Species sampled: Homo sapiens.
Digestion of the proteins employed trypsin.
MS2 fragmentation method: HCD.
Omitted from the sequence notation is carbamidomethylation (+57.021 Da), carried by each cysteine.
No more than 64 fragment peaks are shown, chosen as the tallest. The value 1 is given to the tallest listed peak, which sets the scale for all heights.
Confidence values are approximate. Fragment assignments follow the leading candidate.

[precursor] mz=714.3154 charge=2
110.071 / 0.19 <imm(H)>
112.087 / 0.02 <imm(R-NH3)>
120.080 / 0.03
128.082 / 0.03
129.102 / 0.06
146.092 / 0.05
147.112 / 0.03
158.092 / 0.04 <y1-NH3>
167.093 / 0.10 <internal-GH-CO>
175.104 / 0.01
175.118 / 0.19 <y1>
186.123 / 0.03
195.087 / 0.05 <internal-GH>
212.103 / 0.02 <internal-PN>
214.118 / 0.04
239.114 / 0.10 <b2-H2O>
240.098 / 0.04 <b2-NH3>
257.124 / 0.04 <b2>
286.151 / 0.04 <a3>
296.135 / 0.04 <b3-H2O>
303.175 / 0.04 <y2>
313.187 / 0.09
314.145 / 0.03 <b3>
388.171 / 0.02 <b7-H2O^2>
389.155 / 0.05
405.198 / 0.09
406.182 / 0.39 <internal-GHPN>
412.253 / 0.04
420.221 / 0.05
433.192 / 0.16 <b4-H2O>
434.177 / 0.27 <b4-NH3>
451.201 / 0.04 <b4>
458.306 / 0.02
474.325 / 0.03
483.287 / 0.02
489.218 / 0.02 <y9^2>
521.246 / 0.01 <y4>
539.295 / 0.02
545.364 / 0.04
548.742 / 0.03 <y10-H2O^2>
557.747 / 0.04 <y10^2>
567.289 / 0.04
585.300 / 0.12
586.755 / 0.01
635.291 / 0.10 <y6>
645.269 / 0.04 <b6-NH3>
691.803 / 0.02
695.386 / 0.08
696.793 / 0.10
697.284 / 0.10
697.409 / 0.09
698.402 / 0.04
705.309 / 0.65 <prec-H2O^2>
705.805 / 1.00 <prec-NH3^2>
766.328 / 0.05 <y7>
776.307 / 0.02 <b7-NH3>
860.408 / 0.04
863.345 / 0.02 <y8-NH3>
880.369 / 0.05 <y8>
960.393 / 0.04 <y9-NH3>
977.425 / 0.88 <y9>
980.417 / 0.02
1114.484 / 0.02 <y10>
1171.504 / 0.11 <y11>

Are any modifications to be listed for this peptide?
No reportable modification.

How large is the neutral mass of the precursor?
The value is 1426.616 Da, the product of (m/z − 1.00728) and 2.

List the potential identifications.
QQGHPNMGGSMQR
Probability: 99%

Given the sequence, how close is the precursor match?
The computed m/z is 714.3170; the error is therefore -2.2 ppm.